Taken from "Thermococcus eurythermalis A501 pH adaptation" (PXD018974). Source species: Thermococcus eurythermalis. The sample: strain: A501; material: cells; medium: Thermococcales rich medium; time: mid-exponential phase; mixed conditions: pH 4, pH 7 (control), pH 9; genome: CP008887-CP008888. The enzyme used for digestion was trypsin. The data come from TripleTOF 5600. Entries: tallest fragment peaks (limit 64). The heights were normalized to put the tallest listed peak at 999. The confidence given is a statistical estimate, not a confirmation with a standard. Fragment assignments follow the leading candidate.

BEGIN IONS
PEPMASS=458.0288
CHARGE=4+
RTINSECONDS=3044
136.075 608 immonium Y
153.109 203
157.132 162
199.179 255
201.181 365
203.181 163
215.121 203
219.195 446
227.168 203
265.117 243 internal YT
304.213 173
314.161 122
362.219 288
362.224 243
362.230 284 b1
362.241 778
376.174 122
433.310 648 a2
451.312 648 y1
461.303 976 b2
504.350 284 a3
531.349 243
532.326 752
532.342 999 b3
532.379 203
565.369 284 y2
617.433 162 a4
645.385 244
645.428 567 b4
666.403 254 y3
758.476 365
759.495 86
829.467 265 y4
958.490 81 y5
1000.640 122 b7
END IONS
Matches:
#1 [iTRAQ8plex]-GVAILLEYTNK[iTRAQ8plex] (prob. 99%)
Mods: an iTRAQ 8-plex tag on the N-terminus and an iTRAQ 8-plex tag on K11; Formula: C70[13C]14H141N19[15N]2O23; Theoretical neutral mass: 1828.0920 Da; Intensity explained: 53%; Backbone bonds with an ion: 9 of 10; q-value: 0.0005; Protein: Alcohol dehydrogenase (TEU_01930, A0A097QRU3); Species: Thermococcus eurythermalis; Order not shown by the fragments: none